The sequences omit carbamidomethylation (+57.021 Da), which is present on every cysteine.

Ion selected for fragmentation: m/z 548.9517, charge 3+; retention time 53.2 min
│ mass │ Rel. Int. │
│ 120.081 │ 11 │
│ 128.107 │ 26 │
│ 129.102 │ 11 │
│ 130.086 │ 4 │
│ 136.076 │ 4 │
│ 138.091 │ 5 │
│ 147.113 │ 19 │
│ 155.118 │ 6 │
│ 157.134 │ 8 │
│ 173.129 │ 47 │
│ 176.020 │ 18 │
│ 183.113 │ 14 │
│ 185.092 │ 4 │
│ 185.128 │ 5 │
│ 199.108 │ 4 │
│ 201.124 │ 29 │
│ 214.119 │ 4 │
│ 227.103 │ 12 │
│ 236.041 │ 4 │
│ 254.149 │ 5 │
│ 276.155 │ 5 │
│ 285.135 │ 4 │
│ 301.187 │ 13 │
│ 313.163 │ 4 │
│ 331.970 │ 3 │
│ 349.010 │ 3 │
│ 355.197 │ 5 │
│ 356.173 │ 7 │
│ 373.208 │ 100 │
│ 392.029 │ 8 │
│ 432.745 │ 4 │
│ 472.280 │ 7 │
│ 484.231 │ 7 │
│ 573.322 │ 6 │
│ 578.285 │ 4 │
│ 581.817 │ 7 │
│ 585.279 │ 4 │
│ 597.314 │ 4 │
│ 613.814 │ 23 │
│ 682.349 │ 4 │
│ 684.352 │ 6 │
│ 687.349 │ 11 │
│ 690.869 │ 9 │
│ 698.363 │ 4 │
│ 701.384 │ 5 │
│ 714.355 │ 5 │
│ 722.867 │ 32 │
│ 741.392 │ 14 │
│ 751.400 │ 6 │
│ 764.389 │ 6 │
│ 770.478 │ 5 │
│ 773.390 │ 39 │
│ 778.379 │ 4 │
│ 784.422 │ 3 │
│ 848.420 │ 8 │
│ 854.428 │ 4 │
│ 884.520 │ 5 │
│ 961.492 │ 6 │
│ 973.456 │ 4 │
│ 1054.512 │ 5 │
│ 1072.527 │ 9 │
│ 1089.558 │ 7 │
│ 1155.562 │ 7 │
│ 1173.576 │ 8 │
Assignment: VTAFHQIM(+15.99)QTVPEK
Certainty: uncertain, 60%
Close rivals: VATFHQIM(+15.99)QTVPEK (outside chance, 15%); other (outside chance, 25%)
Two adjacent residues could be the other way round.
Measured neutral mass: 1643.833 Da
Ions assigned, assuming the first:
  147.113 y1
  276.155 y2
  373.208 y3
  472.280 y4
  573.322 y5
  701.384 y6
  848.420 y7
  1089.558 y9
  613.814 y10^2
  687.349 y11^2
  722.867 y12^2
  773.390 y13^2
  201.124 b2
  684.352 b6
  1072.527 b9
  1173.576 b10
  129.102 y1-18
  130.086 y1-17
  355.197 y3-18
  784.422 y7-64
  581.817 y10-64^2
  690.869 y12-64^2
  714.355 y12-17^2
  741.392 y13-64^2
  764.389 y13-18^2
  183.113 b2-18
  254.149 b3-18
  1054.512 b9-18
  1155.562 b10-18
  578.285 b10-18^2
  173.129 a2
  199.108 internal PE-28
  227.103 internal PE
  285.135 internal FH
  356.173 internal AFH
  484.231 internal AFHQ
  120.081 imm. F

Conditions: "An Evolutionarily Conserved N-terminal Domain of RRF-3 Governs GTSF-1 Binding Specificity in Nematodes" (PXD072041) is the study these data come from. The study's record names Caenorhabditis briggsae and Pristionchus pacificus. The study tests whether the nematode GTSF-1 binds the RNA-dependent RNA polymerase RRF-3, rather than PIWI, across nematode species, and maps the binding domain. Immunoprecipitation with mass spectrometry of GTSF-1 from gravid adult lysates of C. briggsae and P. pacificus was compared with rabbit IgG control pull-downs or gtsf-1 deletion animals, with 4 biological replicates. Experimental condition: material: whole animals (gravid adults); genotype: wild type; treatment: IgG control (rabbit IgG); time: adult; extract: immunoprecipitation. Proteins were proteolysed with trypsin. Fragmentation by HCD; spectra measured on Q Exactive Plus.